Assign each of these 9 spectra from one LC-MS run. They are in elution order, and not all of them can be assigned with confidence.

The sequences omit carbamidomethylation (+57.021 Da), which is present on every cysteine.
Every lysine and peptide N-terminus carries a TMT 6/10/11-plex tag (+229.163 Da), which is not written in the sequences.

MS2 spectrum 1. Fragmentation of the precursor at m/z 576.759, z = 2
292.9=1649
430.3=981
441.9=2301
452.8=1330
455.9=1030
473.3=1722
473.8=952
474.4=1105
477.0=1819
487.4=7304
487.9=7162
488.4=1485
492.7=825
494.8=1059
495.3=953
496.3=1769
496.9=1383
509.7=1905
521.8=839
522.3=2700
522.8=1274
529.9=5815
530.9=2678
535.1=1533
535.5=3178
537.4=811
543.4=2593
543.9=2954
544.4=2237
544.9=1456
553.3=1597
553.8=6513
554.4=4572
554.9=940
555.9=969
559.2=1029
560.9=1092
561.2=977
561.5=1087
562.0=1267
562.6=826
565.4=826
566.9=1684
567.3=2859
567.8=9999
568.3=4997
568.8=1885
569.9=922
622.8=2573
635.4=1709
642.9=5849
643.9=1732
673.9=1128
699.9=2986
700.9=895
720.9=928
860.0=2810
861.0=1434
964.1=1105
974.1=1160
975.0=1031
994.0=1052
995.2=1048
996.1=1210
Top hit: YHLGCNC
Confidence: 0.85
PTMs: only the fixed ones; Bonds covered: 5 of 6; Source protein: Metalloproteinase inhibitor 3 (TIMP3, P35625); Residues: 139-145; Termini: one end was not made by the enzyme
Peak annotations: 567.8 = p-H2O²⁺, 487.4 = b6²⁺, 642.9 = b3, 529.9 = b2, 568.3 = p-NH3²⁺, 699.9 = b4, 860.0 = b5, 530.9 = b2 13C, 622.8 = y5, 509.7 = y4, 643.9 = b3 13C, 292.9 = y2, 861.0 = b5 13C, 452.8 = y3, 974.1 = b6, 700.9 = b4 13C

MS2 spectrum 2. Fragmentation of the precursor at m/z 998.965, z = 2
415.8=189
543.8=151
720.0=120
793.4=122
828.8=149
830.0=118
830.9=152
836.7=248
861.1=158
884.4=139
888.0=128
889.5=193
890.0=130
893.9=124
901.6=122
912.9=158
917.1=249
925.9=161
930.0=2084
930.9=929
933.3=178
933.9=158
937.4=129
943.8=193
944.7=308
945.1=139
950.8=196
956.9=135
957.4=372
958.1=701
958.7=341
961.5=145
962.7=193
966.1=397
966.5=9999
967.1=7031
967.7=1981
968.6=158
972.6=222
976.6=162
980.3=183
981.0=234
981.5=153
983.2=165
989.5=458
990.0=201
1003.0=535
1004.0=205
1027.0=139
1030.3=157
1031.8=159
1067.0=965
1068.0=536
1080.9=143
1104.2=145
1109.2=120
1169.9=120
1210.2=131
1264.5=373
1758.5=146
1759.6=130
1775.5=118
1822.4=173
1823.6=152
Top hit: no reliable match

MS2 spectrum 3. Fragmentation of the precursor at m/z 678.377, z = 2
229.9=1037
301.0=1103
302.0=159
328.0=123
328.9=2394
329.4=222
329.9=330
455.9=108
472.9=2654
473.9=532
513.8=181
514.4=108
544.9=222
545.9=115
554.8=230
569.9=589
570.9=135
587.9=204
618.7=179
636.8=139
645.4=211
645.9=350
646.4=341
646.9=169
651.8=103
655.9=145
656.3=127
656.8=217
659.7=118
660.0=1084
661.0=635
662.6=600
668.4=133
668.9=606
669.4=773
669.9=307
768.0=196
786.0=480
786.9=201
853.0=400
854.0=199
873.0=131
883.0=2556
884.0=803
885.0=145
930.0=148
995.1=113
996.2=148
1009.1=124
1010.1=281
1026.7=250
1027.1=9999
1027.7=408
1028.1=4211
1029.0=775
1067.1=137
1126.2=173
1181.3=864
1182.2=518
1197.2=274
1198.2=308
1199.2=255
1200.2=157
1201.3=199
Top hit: VPGSPTN[+0.9840]LANR
Confidence: 0.95
PTMs: deamidation on N7; Bonds covered: 5 of 10; Source protein: Basement membrane-specific heparan sulfate proteoglycan core protein (HSPG2, P98160); Residues: 3709-3719
Peak annotations: 1027.1 = y10, 472.9 = y4, 883.0 = b7, 328.9 = b1, 301.0 = a1, 1181.3 = b10, 884.0 = b7 13C, 473.9 = y4 13C, 1182.2 = b10 13C, 786.0 = y7, 1010.1 = y10-NH3, 587.9 = y5, 786.9 = y7 13C

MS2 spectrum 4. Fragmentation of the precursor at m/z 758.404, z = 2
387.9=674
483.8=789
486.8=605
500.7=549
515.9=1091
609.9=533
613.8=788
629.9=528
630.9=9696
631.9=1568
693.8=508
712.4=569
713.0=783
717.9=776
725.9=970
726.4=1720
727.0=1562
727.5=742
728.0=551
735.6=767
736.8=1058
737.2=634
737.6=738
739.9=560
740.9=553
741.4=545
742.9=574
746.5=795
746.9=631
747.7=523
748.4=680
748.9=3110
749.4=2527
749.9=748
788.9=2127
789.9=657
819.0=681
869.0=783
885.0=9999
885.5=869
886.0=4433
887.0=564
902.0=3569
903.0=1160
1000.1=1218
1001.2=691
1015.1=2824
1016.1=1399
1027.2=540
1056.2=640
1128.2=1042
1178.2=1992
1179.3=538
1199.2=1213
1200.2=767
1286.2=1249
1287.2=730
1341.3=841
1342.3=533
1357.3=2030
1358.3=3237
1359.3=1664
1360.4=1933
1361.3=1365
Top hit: SAQDSALLYYR
Confidence: 0.99
PTMs: only the fixed ones; Bonds covered: 10 of 10; Source protein: Laminin subunit alpha-5 (LAMA5, O15230); Residues: 3155-3165; Termini: one end was not made by the enzyme
Peak annotations: 885.0 = y7, 630.9 = b4, 902.0 = b7, 748.9 = p-H2O²⁺, 1015.1 = b8, 788.9 = b6, 1178.2 = b9, 631.9 = b4 13C, 727.0 = y5, 1016.1 = b8 13C, 1000.1 = y8, 1199.2 = y10, 903.0 = b7 13C, 515.9 = b3, 1128.2 = y9, 1341.3 = b10, 483.8 = y3-NH3, 717.9 = b5, 1200.2 = y10 13C, 1001.2 = y8 13C, 387.9 = b2, 789.9 = b6 13C, 1179.3 = b9 13C, 1342.3 = b10 13C

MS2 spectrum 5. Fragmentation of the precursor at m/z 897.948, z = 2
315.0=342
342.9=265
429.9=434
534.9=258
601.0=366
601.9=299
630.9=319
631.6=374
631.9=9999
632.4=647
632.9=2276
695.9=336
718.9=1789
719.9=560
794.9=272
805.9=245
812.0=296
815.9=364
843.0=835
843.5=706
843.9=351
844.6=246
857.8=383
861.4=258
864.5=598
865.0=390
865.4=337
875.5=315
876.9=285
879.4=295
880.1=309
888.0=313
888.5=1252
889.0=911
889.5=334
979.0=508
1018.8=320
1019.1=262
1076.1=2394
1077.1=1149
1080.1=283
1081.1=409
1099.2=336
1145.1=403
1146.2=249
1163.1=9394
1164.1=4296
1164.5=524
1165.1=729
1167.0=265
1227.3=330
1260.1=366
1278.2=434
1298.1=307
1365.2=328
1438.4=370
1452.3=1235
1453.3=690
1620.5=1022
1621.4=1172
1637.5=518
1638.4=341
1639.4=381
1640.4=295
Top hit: ISSDSPPSVQFMN[+0.9840]R
Confidence: 0.85
Other possibilities: ISSDSPPSVQ[+0.9840]FMNR 0.10
The fragments leave the site open.
PTMs: deamidation on N13; Bonds covered: 10 of 13; Source protein: C-X-C motif chemokine 16 (CXCL16, Q9H2A7); Residues: 44-57
Peak annotations for the leading candidate: 631.9 = b4, 1163.1 = y10, 1164.1 = y10 13C, 1076.1 = y9, 718.9 = b5, 888.5 = p-H2O²⁺, 1452.3 = y13, 1621.4 = b13 13C, 1077.1 = y9 13C, 1620.5 = b13, 1453.3 = y13 13C, 719.9 = b5 13C, 979.0 = y8, 1278.2 = y11, 429.9 = b2, 1145.1 = y10-H2O, 865.0 = y7-NH3, 1260.1 = y11-H2O, 315.0 = a1, 1099.2 = b9, 695.9 = y5, 1227.3 = b10, 1365.2 = y12, 794.9 = y6, 342.9 = b1

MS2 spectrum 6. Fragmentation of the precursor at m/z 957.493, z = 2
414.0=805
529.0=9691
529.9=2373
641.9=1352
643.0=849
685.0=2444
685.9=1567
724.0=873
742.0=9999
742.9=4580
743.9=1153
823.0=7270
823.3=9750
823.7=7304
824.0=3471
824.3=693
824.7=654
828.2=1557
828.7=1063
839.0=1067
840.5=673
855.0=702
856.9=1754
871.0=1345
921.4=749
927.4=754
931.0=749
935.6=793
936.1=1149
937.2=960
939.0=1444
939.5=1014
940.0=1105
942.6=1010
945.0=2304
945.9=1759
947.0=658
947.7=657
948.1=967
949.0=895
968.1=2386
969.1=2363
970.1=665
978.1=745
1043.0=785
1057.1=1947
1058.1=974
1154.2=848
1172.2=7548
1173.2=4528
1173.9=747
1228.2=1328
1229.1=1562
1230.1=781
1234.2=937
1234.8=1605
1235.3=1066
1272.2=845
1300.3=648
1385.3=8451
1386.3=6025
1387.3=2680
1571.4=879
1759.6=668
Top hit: LAN[+0.9840]LTQGEDQYYLR
Confidence: 0.95
PTMs: deamidation on N3; Bonds covered: 8 of 13; Source protein: Clusterin (CLU, P10909); Residues: 372-385
Peak annotations: 742.0 = y5, 529.0 = b3, 1385.3 = y11, 1172.2 = b9, 1386.3 = y11 13C, 742.9 = y5 13C, 1173.2 = b9 13C, 968.1 = y7-H2O, 529.9 = b3 13C, 1057.1 = b8, 641.9 = b4, 871.0 = b6, 839.0 = y6-H2O, 1058.1 = b8 13C, 948.1 = p-H2O²⁺, 1571.4 = y13, 724.0 = y5-H2O, 1154.2 = b9-H2O or y9-NH3, 1272.2 = y10, 414.0 = b2, 1043.0 = y8, 1300.3 = b10

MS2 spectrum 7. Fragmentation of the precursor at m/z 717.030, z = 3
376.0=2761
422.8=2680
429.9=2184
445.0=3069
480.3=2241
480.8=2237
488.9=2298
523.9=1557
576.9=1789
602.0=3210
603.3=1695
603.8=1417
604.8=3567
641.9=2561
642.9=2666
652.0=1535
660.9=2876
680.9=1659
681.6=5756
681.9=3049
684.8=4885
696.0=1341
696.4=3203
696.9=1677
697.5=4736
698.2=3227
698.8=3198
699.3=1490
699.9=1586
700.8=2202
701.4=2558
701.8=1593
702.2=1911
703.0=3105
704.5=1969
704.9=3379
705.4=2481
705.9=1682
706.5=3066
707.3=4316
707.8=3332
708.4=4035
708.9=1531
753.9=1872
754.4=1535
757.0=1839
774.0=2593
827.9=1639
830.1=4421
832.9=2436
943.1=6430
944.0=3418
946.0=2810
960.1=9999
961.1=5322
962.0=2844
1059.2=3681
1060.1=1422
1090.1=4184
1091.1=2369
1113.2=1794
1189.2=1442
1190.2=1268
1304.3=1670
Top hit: LSPDDAN[+0.9840]FVDAIHTFTR
Confidence: 0.98
PTMs: deamidation on N7; Bonds covered: 10 of 16; Source protein: Hepatic triacylglycerol lipase (LIPC, P11150); Residues: 209-225
Peak annotations: 960.1 = y8, 943.1 = b7, 961.1 = y8 13C, 1090.1 = b8, 1059.2 = y9, 944.0 = b7 13C, 696.4 = y12²⁺, 660.9 = y5 or y11²⁺, 422.8 = y3, 774.0 = y6, 641.9 = b4, 1091.1 = b8 13C, 480.3 = y8²⁺, 429.9 = b2, 753.9 = y13²⁺, 757.0 = b5, 603.3 = y10²⁺, 1304.3 = b10, 523.9 = y4, 1189.2 = b9, 1060.1 = y9 13C, 1190.2 = b9 13C

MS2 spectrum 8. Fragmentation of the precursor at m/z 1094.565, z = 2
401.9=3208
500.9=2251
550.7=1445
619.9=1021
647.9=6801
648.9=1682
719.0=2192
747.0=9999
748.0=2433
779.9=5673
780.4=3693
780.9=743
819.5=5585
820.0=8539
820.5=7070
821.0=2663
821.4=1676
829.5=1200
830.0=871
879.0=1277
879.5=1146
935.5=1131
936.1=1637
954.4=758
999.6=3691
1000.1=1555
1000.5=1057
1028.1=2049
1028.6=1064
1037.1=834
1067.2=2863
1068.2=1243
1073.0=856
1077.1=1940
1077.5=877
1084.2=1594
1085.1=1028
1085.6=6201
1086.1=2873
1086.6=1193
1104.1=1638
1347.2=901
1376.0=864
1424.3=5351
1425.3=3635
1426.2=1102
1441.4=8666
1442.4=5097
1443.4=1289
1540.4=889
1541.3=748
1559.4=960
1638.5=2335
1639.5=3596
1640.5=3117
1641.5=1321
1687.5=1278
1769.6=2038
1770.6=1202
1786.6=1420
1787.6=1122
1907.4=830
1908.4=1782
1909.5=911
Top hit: GDVFVPMESRPDVVLQGN
Confidence: 0.99
PTMs: only the fixed ones; Bonds covered: 8 of 17; Source protein: Laminin subunit alpha-5 (LAMA5, O15230); Residues: 1723-1740; Termini: one end was not made by the enzyme
Peak annotations: 747.0 = b5, 1441.4 = y13, 647.9 = b4, 1085.6 = p-H2O²⁺, 779.9 = b12²⁺, 1442.4 = y13 13C, 999.6 = b16²⁺, 401.9 = b2, 1067.2 = y10-NH3, 748.0 = b5 13C, 500.9 = b3, 719.0 = a5, 1769.6 = y16-NH3, 648.9 = b4 13C, 1104.1 = b8, 1084.2 = y10, 1786.6 = y16, 1687.5 = y15, 1068.2 = y10-NH3 13C, 1770.6 = y16-NH3 13C, 1787.6 = y16 13C, 1085.1 = y10 13C, 1559.4 = b12, 1347.2 = b10, 1540.4 = y14

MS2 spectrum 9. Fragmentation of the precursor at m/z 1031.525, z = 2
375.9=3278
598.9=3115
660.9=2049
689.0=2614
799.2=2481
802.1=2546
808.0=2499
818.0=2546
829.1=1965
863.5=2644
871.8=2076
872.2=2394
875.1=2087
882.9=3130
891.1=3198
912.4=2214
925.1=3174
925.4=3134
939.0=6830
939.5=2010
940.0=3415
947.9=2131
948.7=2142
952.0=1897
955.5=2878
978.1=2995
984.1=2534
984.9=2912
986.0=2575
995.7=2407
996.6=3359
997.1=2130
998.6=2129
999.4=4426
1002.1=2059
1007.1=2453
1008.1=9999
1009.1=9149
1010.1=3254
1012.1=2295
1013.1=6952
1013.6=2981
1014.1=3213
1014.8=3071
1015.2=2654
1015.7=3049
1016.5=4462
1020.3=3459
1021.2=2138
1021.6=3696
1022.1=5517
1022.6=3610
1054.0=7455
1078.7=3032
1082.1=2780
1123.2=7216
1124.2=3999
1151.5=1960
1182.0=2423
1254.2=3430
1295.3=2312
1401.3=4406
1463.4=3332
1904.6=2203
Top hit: GAGPSPAGDDVTFPEFLR
Confidence: 0.25
Peak annotations: 1008.1 = y8, 1054.0 = b10, 1123.2 = y9, 939.0 = b9, 1022.1 = p-H2O²⁺, 1401.3 = b13, 1124.2 = y9 13C, 1254.2 = b12, 1463.4 = y13, 598.9 = b5, 808.0 = y6, 1295.3 = y11, 660.9 = y5

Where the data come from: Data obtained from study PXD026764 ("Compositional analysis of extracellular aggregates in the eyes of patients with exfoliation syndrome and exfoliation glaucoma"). This sample is of Homo sapiens origin. Capsules decellularized, lysed in SDS, S-trap trypsin digestion, TMT 11-plex labeling, pH 9 reversed-phase step elution by ACN percentage, then low-pH C18 nanoLC on Orbitrap Fusion with MS3 reporter detection. Digestion of the proteins employed trypsin. MS2 spectra: CID, acquired on Orbitrap Fusion. Expect fragment mass errors of up to 0.5 m/z.